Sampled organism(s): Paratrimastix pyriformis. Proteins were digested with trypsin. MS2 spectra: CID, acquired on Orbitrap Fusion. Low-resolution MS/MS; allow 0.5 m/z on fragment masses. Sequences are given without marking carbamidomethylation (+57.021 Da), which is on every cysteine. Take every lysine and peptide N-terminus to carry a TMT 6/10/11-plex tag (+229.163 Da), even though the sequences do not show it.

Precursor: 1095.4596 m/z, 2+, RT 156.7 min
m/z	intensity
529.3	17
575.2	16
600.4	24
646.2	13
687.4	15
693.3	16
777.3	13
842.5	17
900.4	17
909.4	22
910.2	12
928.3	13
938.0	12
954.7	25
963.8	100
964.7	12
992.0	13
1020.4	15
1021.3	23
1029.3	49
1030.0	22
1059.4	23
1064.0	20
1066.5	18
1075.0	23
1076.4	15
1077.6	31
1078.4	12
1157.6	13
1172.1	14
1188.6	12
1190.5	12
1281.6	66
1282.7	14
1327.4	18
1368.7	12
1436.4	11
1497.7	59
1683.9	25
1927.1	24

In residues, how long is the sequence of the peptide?
Peptide length = 17 residues.

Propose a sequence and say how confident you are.
WIASCDDGFSEWDGAMN
Confidence: confident

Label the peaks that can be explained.
- 693.3: y6
- 909.4: y8 +SE
- 529.3: b2 +WI
- 600.4: b3 +A
- 687.4: b4 +S
- 1077.6: b7 +CDD
- 1281.6: b9 +GF
- 1368.7: b10 +S
- 1497.7: b11 +E
- 1059.4: b7-H2O
- 1282.7: b9 isotope

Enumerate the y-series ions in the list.
y6 and y8.